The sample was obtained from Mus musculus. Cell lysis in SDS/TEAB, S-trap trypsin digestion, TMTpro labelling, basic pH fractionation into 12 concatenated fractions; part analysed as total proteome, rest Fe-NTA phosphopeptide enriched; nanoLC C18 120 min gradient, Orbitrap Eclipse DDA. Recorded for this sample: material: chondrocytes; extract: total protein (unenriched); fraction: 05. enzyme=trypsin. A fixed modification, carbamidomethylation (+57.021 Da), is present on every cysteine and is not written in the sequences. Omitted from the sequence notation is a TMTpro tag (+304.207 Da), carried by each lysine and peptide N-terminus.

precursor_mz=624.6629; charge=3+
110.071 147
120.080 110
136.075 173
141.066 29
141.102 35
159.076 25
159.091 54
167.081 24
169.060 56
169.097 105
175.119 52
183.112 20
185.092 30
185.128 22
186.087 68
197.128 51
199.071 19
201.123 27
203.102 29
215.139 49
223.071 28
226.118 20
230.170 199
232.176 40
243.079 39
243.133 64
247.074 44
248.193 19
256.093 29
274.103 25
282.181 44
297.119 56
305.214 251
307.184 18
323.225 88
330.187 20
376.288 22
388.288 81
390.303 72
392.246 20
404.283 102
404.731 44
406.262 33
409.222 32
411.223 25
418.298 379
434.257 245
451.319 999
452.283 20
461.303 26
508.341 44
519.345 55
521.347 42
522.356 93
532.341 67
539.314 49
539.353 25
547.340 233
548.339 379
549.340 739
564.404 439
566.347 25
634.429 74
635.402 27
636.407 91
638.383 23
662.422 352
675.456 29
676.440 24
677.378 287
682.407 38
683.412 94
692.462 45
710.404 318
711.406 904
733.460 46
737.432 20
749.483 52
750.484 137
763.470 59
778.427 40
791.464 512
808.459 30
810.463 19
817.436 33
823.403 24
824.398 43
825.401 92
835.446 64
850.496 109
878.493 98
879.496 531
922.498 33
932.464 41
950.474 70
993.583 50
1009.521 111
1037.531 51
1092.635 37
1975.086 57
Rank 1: LMIEMDGTEN[Ammonia-loss]K
Certainty: 75%
Other contenders: nothing close
Ions assigned: 256.093: int. DGT-H2O, 274.103: int. DGT, 305.214: cleaved tag, 330.187: y3-H2O^2+, 390.303: a1, 409.222: y5-H2O^2+, 418.298: b1, 451.319: y1, 521.347: a2, 548.339: y2, 549.340: b2, 634.429: a3, 662.422: b3, 677.378: y3, 763.470: a4, 778.427: y4, 791.464: b4, 817.436: y5-H2O, 835.446: y5, 922.498: b5, 932.464: y6-H2O, 950.474: y6, 1037.531: b6